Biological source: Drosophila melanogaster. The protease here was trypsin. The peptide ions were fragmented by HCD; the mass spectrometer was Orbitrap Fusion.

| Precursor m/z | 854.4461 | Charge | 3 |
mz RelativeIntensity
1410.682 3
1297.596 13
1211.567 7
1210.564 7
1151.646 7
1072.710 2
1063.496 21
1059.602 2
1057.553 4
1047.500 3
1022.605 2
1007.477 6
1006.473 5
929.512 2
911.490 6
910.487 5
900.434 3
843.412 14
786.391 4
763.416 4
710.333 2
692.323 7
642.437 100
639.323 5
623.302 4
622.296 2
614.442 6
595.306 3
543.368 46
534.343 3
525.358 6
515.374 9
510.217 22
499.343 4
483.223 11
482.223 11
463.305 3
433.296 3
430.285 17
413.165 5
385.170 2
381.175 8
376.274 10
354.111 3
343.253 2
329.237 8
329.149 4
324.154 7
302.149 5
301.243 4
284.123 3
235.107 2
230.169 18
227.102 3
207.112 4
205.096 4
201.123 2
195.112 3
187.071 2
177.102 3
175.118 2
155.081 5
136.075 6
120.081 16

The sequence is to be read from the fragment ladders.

The precursor at m/z 854.4461, charge 3+, has a neutral mass of 2560.316 Da.

We read the y series from the C-terminus, starting from water plus a proton (19.018):
y2 329.149: +310.131 = a gap (could be F + Y, in either order)
y4 483.223: +154.074 = a gap (could be G + P, in either order)
y5 639.323: +156.100 = R
y6 786.391: +147.068 = F
y7 843.412: +57.021 = G
y8 1006.473: +163.061 = Y
y9 1063.496: +57.023 = G
y10 1210.564: +147.068 = F
y11 1297.596: +87.032 = S
y12 1410.682: +113.086 = L/I
Mass difference, last y ion to MH+: 1150.64 = an unread stretch

b series | from N-terminus | start H+ (1.007):
b1 329.237: +328.230 = V with the terminal +229.16
b2 430.285: +101.048 = T
b3 543.368: +113.083 = L/I
b4 642.437: +99.069 = V
b ion 1022.605: +380.168 = an unread stretch
b ion 1151.646: +129.041 = E

That gives [TMT6plex]-VTLV[380.168]ELSFGYGFR[154.074][310.131]; these steps do not settle the rest. I and L are not distinguished.

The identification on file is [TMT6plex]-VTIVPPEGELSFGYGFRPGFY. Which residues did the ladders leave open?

380.168: PPEG, 380.170 by calculation
154.074: PG, 154.074 by calculation
310.131: FY, 310.132 by calculation
The whole peptide comes to 2560.321 Da, against 2560.316 measured.

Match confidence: 99%
Ions assigned: 120.081 F immonium | 136.075 Y immonium | 155.081 int(PG) | 177.102 int(FG-CO) | 187.071 int(EG) | 195.112 int(PP) | 201.123 int(LS) | 205.096 int(FG) | 207.112 int(SF-CO) | 227.102 int(PE) | 230.169 tag ion | 235.107 int(SF) | 284.123 int(PEG) | 301.243 a1+ | 302.149 int(PGF) | 324.154 int(PPE) | 329.149 y2+ | 329.237 b1+ | 381.175 int(PPEG) | 413.165 int(PEGE) | 430.285 b2+ | 483.223 y4+ | 510.217 int(PPEGE) | 515.374 a3+ | 525.358 b3-H2O+ | 543.368 b3+ | 614.442 a4+ | 622.296 y5-NH3+ | 623.302 int(PPEGEL) | 639.323 y5+ | 642.437 b4+ | 786.391 y6+ | 843.412 y7+ | 1006.473 y8+ | 1007.477 y8+ M+1 | 1022.605 b8+ | 1063.496 y9+ | 1151.646 b9+ | 1210.564 y10+ | 1211.567 y10+ M+1 | 1297.596 y11+ | 1410.682 y12+